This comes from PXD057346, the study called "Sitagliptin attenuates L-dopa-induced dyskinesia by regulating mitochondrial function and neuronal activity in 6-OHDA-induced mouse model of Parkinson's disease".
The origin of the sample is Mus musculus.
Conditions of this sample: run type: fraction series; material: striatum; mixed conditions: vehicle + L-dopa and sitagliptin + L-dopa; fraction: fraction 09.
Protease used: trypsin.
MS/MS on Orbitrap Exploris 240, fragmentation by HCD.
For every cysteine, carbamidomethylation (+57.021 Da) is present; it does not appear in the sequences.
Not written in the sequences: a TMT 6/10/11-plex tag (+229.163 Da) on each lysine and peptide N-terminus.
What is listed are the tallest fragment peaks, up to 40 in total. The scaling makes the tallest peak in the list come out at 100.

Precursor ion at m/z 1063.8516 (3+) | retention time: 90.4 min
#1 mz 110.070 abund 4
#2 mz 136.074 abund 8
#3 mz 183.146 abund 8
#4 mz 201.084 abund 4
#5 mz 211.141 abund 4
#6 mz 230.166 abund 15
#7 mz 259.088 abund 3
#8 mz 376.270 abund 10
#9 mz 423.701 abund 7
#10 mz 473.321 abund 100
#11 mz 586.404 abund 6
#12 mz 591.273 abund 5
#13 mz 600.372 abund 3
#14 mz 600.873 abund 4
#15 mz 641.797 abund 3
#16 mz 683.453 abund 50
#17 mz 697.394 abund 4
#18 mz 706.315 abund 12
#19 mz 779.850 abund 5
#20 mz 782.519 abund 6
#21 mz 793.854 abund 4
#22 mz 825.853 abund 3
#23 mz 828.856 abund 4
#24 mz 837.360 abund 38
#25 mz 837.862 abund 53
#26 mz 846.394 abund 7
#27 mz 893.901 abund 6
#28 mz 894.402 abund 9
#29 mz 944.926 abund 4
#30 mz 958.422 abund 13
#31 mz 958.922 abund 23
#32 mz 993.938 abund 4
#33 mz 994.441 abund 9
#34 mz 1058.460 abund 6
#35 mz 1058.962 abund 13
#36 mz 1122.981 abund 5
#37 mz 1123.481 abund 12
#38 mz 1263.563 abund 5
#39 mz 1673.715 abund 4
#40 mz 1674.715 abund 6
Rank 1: QGRCDTYATEFDLEAEEYVPLPK - 99%
Formula: C136[13C]8H219N31[15N]2O46S; Theoretical neutral mass: 3188.5742 Da; Error: -12.9 ppm; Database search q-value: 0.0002; Precursor neutral mass: 3188.533 Da; Residues whose order the peaks leave open: Q1-D5, T6-A8
Ions assigned:
Imm-Y: 136.074
internal PL-CO: 183.146
internal EA: 201.084
internal PL: 211.141
tag ion: 230.166
internal EE: 259.088
y1: 376.270
b5^2+: 423.701
y2: 473.321
y3: 586.404
b8^2+: 591.273
b9^2+: 641.797
y4: 683.453
b10^2+: 706.315
b11^2+: 779.850
y5: 782.519
b12^2+: 837.360
b12^2+ isotope: 837.862
b5: 846.394
b13^2+: 893.901
b13^2+ isotope: 894.402
b14^2+: 958.422
b14^2+ isotope: 958.922
b15^2+: 993.938
b15^2+ isotope: 994.441
b16^2+: 1058.460
b16^2+ isotope: 1058.962
b17^2+: 1122.981
b17^2+ isotope: 1123.481
b12: 1673.715
b12 isotope: 1674.715